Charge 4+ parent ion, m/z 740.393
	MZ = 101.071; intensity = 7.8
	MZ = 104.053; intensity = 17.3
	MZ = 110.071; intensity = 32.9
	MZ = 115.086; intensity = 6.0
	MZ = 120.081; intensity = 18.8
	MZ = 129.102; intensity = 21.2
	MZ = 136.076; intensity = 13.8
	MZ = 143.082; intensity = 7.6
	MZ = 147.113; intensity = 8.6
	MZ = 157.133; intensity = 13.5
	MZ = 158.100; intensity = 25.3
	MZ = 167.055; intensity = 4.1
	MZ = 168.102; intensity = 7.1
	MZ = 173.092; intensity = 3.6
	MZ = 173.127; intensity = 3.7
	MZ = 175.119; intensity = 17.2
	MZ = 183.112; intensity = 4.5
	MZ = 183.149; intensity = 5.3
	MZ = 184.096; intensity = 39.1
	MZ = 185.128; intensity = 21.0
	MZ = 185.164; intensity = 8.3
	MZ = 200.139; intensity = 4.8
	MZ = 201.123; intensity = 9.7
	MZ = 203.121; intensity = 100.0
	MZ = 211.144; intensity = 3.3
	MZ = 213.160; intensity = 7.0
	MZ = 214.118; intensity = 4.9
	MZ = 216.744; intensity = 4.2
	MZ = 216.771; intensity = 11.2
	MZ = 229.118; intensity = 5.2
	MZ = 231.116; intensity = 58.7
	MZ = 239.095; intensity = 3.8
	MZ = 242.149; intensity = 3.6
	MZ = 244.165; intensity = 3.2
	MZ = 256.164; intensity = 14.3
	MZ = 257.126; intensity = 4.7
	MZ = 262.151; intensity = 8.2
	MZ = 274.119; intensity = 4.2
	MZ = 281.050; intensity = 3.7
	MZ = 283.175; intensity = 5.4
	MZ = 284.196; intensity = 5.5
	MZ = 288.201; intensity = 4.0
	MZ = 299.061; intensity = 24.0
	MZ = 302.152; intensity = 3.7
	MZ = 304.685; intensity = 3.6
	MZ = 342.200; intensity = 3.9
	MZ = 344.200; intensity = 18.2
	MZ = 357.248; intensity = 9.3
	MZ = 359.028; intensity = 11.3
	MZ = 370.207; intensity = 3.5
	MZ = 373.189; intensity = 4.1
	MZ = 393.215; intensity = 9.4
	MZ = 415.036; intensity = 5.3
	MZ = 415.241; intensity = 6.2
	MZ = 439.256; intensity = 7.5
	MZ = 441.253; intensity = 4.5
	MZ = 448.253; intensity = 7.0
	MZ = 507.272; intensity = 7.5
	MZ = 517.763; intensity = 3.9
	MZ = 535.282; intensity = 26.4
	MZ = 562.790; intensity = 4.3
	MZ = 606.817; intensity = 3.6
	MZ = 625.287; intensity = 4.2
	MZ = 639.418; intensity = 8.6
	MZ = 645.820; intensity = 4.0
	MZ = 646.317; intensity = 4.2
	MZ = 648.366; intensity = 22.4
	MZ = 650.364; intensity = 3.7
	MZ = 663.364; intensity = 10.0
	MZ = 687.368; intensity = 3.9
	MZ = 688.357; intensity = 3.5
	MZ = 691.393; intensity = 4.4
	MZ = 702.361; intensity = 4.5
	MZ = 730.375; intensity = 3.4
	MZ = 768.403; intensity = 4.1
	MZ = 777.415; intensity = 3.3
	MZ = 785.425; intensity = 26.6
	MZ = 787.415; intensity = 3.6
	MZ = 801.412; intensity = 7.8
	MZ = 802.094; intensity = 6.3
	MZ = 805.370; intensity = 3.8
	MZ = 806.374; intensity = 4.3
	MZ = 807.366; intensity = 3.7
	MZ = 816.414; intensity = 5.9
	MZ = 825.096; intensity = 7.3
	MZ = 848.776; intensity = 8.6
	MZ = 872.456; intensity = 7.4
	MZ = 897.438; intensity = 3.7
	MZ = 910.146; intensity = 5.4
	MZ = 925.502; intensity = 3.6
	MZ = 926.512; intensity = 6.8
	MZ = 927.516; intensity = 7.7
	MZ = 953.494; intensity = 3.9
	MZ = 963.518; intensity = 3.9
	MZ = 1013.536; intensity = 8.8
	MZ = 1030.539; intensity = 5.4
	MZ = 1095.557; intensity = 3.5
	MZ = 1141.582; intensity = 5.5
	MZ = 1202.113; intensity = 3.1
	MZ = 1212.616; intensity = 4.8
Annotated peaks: 101.071 = immonium Q, 104.053 = immonium M, 110.071 = immonium H, 115.086 = int(AA-CO), 143.082 = int(AA), 157.133 = int(LA-CO), 173.127 = int(LS-CO), 175.119 = y1+, 183.112 = int(LS-H2O), 185.128 = int(LA), 185.164 = int(VL-CO), 201.123 = int(LS), 203.121 = a2+, 213.160 = int(VL), 214.118 = int(AAA), 229.118 = int(VE), 231.116 = b2+, 242.149 = int(QL), 256.164 = int(LAA), 257.126 = int(QQ), 262.151 = y2+, 284.196 = int(VLA), 342.200 = int(LLD), 344.200 = b3+, 370.207 = int(QQL), 393.215 = y7++, 415.241 = b4+, 448.253 = y4+, 507.272 = y8++, 535.282 = y5+, 562.790 = y9-NH3++, 606.817 = y10++, 648.366 = y6+, 663.364 = y11++, 687.368 = y17+++, 730.375 = y18+++, 768.403 = y7-NH3+, 777.415 = y13++, 785.425 = y7+, 801.412 = y21+++, 825.096 = y22+++, 848.776 = y23+++, 872.456 = y24+++, 910.146 = y25+++, 953.494 = y16-NH3++, 1013.536 = y8+, 1030.539 = y17++, 1141.582 = y9+, 1212.616 = y10+
Top hit: MVLAAAGGVEHQQLLDLAQK[Succinyl]HLSSVSR, probability 99%
Mods: succinylation on K20
Calculated monoisotopic mass: 2957.5393 Da
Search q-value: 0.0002
Protein match: Cytochrome b-c1 complex subunit 1, mitochondrial (Uqcrc1, Q9CZ13)
Taxon: Mus musculus
Neutral mass: 2957.543 Da
Order not shown by the fragments: M1-V2, G7-V9, H11-L14, L15-D16, S24-V25

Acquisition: Species of origin: Mus musculus. The study asks how lysine succinylation of brain proteins changes after intracerebral hemorrhage in mice. Hemorrhage was induced by collagenase injection into the left striatum, with saline-injected sham controls. Brain tissue was taken 3 days later for label-free quantitative succinylproteomics, with three biological replicates per group. Sample details: strain: C57BL/6; material: brain tissue; treatment: sham (saline injection); time: 3 days after surgery; extract: succinyllysine-enriched peptides. Digestion of the proteins employed trypsin. The measurements used Q Exactive HF as the mass spectrometer and HCD for fragmentation.